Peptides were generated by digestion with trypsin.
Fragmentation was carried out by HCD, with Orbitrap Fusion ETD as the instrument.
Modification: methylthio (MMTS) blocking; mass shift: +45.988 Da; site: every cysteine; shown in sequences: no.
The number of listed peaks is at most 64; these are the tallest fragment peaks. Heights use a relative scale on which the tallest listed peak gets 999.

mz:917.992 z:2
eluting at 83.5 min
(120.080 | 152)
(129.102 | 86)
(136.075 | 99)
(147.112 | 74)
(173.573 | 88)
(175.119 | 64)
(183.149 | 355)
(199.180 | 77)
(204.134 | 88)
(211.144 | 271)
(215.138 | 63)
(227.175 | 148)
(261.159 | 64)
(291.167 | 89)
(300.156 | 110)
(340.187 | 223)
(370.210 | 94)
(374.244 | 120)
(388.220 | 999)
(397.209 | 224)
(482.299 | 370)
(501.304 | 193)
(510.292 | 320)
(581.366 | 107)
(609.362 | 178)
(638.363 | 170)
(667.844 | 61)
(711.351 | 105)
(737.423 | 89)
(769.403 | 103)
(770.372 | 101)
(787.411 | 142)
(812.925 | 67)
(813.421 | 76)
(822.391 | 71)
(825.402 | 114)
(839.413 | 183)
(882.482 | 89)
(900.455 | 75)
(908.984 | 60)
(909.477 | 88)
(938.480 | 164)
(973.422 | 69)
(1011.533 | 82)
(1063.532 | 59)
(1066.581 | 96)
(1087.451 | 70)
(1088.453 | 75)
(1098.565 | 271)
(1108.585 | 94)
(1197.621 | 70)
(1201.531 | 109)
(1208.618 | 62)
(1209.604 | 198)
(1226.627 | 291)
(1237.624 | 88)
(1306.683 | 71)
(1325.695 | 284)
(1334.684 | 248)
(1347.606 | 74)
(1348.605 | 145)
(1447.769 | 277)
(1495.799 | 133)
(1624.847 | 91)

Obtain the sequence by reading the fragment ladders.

Precursor m/z 917.992, charge 2+, neutral mass 1833.969 Da.

Reading the y ions from the C-terminus, with water plus a proton (19.018) as the start:
y1 147.112: +128.094 = K
y2 204.134: +57.022 = G
y3 291.167: +87.033 = S
y4 388.220: +97.053 = P
y5 501.304: +113.084 = L/I
y6 638.363: +137.059 = H
y7 769.403: +131.040 = M
y8 882.482: +113.079 = L/I
y9 1011.533: +129.051 = E
y10 1098.565: +87.032 = S
y11 1226.627: +128.062 = Q
y12 1325.695: +99.068 = V
y14 1495.799: +170.104 = a mass that would fit A + V, or G + L/I
y15 1624.847: +129.048 = E
Last y ion to MH+: 210.13 = a mass that would fit L/I + P

b ladder, starting at 1.007 for a proton, read from the N-terminus:
b2 211.144: +210.137 = a mass that would fit L/I + P
b3 340.187: +129.043 = E
b4 397.209: +57.022 = G
b5 510.292: +113.083 = L/I
b6 609.362: +99.070 = V
b7 737.423: +128.061 = Q
b 1066.581: +329.158 = a gap of unknown composition
b 1197.621: +131.040 = M
b 1334.684: +137.063 = H
b 1447.769: +113.085 = L/I

Result: [210.137 Da]EGLVQSELMHLPSGK, incomplete where a mass is shown. L stands for leucine or isoleucine, which have the same mass.

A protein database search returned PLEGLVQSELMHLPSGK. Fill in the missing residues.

210.137: PL, 210.137 by calculation
Calculated mass 1833.966 Da; observed 1833.969 Da.

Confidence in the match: firm
Explained peaks:
mz,ion
129.102,y1-H2O
147.112,y1
183.149,a2
204.134,y2
211.144,b2
291.167,y3
300.156,internal-LEG
340.187,b3
370.210,y4-H2O
388.220,y4
397.209,b4
482.299,a5
501.304,y5
510.292,b5
581.366,a6
609.362,b6
638.363,y6
667.844,b12^2
737.423,b7
769.403,y7
812.925,y15^2
813.421,y15^2+i
882.482,y8
908.984,precursor-H2O^2
909.477,precursor-NH3^2
1011.533,y9
1066.581,b10
1098.565,y10
1197.621,b11
1208.618,y11-H2O
1209.604,y11-NH3
1226.627,y11
1306.683,a12
1325.695,y12
1334.684,b12
1447.769,b13
1495.799,y14
1624.847,y15